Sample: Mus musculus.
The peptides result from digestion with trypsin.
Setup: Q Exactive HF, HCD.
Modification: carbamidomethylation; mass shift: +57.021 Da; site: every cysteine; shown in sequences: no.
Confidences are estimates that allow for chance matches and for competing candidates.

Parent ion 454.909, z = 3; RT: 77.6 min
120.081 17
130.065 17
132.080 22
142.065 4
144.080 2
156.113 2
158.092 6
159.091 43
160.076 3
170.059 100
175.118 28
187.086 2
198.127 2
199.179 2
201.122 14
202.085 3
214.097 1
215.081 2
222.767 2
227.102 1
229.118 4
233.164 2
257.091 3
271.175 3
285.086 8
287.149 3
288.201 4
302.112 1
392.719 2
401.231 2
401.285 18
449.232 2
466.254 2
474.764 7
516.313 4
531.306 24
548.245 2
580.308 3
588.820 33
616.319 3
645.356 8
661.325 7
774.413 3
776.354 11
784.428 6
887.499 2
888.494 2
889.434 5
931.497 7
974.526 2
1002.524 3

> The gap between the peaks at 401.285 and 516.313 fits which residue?
Gap of 115.028 observed, consistent with residue mass 115.027 for aspartate (D).

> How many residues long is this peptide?
Residues: 10.

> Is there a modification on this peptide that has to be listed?
The answer is no.

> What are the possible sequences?
WDLFREDLLR
Confidence: 0.99

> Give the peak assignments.
120.08 imm(F); 158.09 y1-NH3; 159.09 imm(W); 175.12 y1; 201.12 int. DL-CO; 229.12 int. DL; 271.18 y2-NH3; 288.20 y2; 302.11 b2; 392.72 y6-NH3++; 401.23 y6++; 401.29 y3; 449.23 p-NH3+++; 466.25 y7-NH3++; 474.76 y7++; 516.31 y4; 531.31 y8++; 548.25 int. FRED; 580.31 y9-NH3++; 588.82 y9++; 645.36 y5; 784.43 y6-NH3; 931.50 y7-NH3

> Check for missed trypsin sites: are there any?
1 found, after R5.